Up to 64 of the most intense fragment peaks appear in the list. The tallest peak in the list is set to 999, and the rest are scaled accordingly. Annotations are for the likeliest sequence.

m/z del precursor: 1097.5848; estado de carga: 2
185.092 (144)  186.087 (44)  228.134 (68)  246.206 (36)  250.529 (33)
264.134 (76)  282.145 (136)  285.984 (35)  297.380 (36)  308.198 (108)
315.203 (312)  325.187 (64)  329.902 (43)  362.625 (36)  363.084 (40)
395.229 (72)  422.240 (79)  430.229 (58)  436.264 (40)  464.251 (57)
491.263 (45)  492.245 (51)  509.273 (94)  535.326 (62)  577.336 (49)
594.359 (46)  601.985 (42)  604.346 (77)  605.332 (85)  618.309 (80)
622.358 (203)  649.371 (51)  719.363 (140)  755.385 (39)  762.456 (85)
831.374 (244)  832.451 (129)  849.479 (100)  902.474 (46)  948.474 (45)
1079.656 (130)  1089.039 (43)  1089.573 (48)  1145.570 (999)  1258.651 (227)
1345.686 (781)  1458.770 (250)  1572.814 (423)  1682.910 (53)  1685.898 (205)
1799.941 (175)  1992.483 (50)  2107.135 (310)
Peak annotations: b(2) 185.09 | internal-LN 228.13 | b(3)-H2O 264.13 | b(3) 282.15 | internal-PPL 308.20 | y(3) 315.20 | internal-PLN 325.19 | b(4) 395.23 | internal-PPLN 422.24 | y(4) 430.23 | b(5)-H2O 491.26 | b(5)-NH3 492.25 | b(5) 509.27 | internal-PPLNL 535.33 | a(6) 594.36 | b(6)-H2O 604.35 | b(6)-NH3 605.33 | y(6) 618.31 | b(6) 622.36 | internal-PPLNLN 649.37 | y(7) 719.36 | b(8) 849.48 | y(11) 1145.57 | y(12) 1258.65 | y(13) 1345.69 | y(14) 1458.77 | y(15) 1572.81 | y(16) 1685.90 | y(17) 1799.94 | y(20) 2107.14
Top hit: SPPLNLNISLPTDLTSTDPAK
Certainty: 0.99
PTMs: none | Elemental formula: C96H160N24O34 | Bonds covered: 14 of 20 | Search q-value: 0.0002 | Measured neutral mass: 2193.155 Da | Order not shown by the fragments: P11-L14, S16-T17, P19-K21

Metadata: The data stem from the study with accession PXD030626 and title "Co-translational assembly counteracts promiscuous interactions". Sample source (organism): Saccharomyces cerevisiae. The study asks whether structural motifs in yeast nucleoporins drive co-translational assembly of nuclear pore subcomplexes. Quantitative mass spectrometry of StrepII-tagged Nsp1 pull-downs compared complex composition between Nup57 wild-type and Nup57 mutant strains (alpha-beta domain deletion and CCS1 chimeras with Nup82). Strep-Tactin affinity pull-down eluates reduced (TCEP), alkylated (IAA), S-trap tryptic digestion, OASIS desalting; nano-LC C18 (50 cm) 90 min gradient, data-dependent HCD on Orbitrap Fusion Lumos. The proteins were cleaved with trypsin. The peptides were measured on Orbitrap Fusion Lumos. Fragment peaks have been charge-reduced to 1+ wherever their charge could be determined.